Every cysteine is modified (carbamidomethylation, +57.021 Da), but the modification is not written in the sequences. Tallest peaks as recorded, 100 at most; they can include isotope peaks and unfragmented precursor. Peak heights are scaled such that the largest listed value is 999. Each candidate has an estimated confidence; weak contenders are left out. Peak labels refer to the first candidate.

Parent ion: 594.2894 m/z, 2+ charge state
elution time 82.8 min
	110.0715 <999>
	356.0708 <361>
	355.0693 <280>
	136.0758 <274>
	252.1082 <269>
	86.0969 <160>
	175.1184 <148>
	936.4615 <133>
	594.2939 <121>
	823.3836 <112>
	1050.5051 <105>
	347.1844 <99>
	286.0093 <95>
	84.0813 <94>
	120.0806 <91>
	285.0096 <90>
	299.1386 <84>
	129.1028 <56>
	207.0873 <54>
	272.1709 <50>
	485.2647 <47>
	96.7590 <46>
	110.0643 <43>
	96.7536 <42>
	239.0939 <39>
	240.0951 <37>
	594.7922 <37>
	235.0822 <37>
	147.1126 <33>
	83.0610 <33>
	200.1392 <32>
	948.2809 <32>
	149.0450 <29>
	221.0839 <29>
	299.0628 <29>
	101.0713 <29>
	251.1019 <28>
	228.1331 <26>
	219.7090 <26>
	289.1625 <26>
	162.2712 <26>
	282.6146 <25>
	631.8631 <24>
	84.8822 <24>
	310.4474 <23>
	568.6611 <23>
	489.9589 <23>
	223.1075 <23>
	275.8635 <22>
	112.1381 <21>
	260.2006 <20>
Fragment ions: 86.0969 (immonium L/I) | 110.0715 (immonium H) | 120.0806 (immonium F) | 175.1184 (y1+) | 200.1392 (int NI-CO) | 228.1331 (int NI) | 235.0822 (b2-NH3+) | 252.1082 (b2+) | 289.1625 (y2+) | 347.1844 (b3-H2O+) | 823.3836 (y6+) | 936.4615 (y7+) | 1050.5051 (y8+)
Possible sequences:
1. HNINCFINR (99%)
Modified residues: only the fixed ones; Elemental formula: C50H78N18O14S; Calculated monoisotopic mass: 1186.5666 Da; Mass error: -1.9 ppm; Explained intensity: 49%; Bond coverage: 5 of 8; Protein: T-complex protein 1 subunit beta (TRIADDRAFT_61824, B3SC24); Protein positions: 316-324; Residues whose order the peaks leave open: N4-I7

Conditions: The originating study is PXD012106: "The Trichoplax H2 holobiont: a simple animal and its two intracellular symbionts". organism=Trichoplax sp. H2. Experimental condition: material: whole animals. The digesting enzyme was trypsin. Measured on Q Exactive (HCD).